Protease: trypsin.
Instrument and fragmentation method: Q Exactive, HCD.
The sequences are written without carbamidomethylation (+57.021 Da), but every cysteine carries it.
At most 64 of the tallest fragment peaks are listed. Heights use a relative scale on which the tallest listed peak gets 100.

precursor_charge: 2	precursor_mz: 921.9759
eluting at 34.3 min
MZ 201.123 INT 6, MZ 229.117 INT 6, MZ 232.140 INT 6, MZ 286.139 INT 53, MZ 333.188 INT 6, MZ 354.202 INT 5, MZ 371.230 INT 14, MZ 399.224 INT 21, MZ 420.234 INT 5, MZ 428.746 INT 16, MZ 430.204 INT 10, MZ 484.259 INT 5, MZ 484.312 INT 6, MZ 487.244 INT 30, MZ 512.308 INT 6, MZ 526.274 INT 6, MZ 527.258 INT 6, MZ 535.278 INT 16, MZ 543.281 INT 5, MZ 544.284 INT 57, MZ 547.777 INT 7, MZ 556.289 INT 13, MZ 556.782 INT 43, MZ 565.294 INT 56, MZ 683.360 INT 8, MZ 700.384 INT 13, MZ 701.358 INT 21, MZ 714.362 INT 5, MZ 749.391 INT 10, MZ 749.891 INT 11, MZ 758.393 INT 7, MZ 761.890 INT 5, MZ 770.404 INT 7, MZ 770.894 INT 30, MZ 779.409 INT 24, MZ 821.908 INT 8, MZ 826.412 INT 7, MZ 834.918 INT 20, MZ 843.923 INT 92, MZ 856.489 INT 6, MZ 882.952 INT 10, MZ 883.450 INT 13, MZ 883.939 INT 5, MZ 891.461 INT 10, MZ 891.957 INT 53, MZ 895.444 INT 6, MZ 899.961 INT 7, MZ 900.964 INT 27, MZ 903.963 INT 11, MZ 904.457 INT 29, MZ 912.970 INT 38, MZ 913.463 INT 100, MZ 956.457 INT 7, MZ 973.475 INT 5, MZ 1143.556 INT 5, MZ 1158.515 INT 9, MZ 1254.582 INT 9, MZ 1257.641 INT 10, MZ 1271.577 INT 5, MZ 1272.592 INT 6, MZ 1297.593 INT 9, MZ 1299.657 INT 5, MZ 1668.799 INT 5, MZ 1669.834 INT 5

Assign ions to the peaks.
y2 (232.140) | y3 (333.188) | y5 (544.284) | y6 (700.384) | y7 (856.489) | y10(2+) (565.294) | y14(2+) (779.409) | b3 (286.139) | b4 (399.224) | b5 (512.308) | b7 (714.362) | b11 (1143.556) | b12 (1299.657) | b16(2+) (834.918) | y4-17 (430.204) | y5-18 (526.274) | y5-17 (527.258) | y6-17 (683.360) | y8-18(2+) (484.259) | y10-18(2+) (556.289) | y10-17(2+) (556.782) | y14-18(2+) (770.404) | y14-17(2+) (770.894) | b16-17(2+) (826.412) | a4 (371.230) | a5 (484.312) | precursor-18(2+) (912.970) | precursor-17(2+) (913.463) | internal LS (201.123) | internal LD (229.117)

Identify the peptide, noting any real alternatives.
GLDLLSDSGERRPNTGR
Conf.: 0.99
Runners-up: none

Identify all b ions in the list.
b3, b4, b5, b7, b11, b12 and b16.

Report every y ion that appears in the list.
y2, y3, y5, y6, y7, y10 and y14.

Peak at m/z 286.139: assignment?
m/z 286.139 is due to b3, that is, the first 3 residues (GLD), charge 1+.